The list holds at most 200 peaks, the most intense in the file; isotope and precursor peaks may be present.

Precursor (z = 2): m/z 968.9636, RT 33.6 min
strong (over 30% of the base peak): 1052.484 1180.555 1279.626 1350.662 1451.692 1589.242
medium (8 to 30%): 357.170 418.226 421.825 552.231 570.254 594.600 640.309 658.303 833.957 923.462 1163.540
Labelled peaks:
ion	m/z
y4	418.226
y8	923.462
y9	1052.484
y10	1180.555
y11	1279.626
y11++	640.309
y12	1350.662
y13	1451.692
b3	357.170
b6	658.303
y10-NH3	1163.540
Best candidate: QDLETAVQEENYVEAAK [confident, 99%]
Modified residues: none | Chemical formula: C82H129N21O33 | Calculated mass: 1935.9062 Da | Error: +3.3 ppm | Observed mass: 1935.913 Da

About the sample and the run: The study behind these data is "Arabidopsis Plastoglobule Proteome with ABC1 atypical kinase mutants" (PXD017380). Sample from Arabidopsis thaliana. Peptides were generated by digestion with trypsin. These spectra were measured on Q Exactive.